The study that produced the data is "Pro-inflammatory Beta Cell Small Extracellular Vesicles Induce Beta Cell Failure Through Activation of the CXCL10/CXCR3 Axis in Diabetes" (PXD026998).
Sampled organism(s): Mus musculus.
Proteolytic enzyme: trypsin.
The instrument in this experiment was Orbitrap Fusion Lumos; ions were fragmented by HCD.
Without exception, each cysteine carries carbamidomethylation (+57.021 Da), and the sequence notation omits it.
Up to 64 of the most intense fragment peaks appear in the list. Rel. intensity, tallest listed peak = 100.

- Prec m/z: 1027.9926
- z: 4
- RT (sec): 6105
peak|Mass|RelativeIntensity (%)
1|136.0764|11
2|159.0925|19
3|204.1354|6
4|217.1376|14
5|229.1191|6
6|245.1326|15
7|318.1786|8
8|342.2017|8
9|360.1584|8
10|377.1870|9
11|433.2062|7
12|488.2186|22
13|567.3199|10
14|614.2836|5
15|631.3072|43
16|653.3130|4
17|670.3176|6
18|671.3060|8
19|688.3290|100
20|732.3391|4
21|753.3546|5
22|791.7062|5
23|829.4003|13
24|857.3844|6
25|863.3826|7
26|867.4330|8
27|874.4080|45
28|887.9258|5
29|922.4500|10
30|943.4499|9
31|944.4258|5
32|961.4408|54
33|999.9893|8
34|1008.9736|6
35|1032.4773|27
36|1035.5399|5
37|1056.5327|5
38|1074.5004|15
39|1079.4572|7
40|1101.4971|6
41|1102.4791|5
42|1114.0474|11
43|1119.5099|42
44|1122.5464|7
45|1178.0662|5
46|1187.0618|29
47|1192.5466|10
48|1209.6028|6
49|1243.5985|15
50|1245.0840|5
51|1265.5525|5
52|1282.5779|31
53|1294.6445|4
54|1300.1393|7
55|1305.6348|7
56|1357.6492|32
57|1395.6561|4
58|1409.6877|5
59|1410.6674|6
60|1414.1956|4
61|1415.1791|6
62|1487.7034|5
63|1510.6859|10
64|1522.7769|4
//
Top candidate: MLDQPFMTDIIEASSISHMPQLIDIYSASWGPTDNGK (prob. 99%)
Elemental formula: C181H278N44O59S3; Matched intensity: 82%; Bonds covered: 24 of 36; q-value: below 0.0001; Protein: Neuroendocrine convertase 2 (Pcsk2, P21661); Residues: 239-275; Measured neutral mass: 4107.941 Da; Order not shown by the fragments: M1-L2, P5-F6, T8-D9, E12-H18, P20-Q21, P32-T33, G36-K37
Ions assigned:
- imm(Y), 136.0764
- imm(W), 159.0925
- y2, 204.1354
- a2, 217.1376
- int LD, 229.1191
- b2, 245.1326
- y3, 318.1786
- int DII, 342.2017
- b3, 360.1584
- y4, 433.2062
- b4, 488.2186
- int PQLID, 567.3199
- y6-NH3, 614.2836
- y6, 631.3072
- y7-H2O, 670.3176
- y7-NH3, 671.3060
- y7, 688.3290
- b6, 732.3391
- y8-NH3, 857.3844
- b7, 863.3826
- y8, 874.4080
- y9, 961.4408
- b18²⁺, 1008.9736
- y10, 1032.4773
- b19²⁺, 1074.5004
- b9, 1079.4572
- y11-H2O, 1101.4971
- y11-NH3, 1102.4791
- y11, 1119.5099
- b21²⁺, 1187.0618
- b10, 1192.5466
- b22²⁺, 1243.5985
- y12-NH3, 1265.5525
- y12, 1282.5779
- b23²⁺, 1300.1393
- b11, 1305.6348
- b24²⁺, 1357.6492
- y13, 1395.6561
- b25²⁺, 1414.1956
- b13-H2O, 1487.7034
- y14, 1510.6859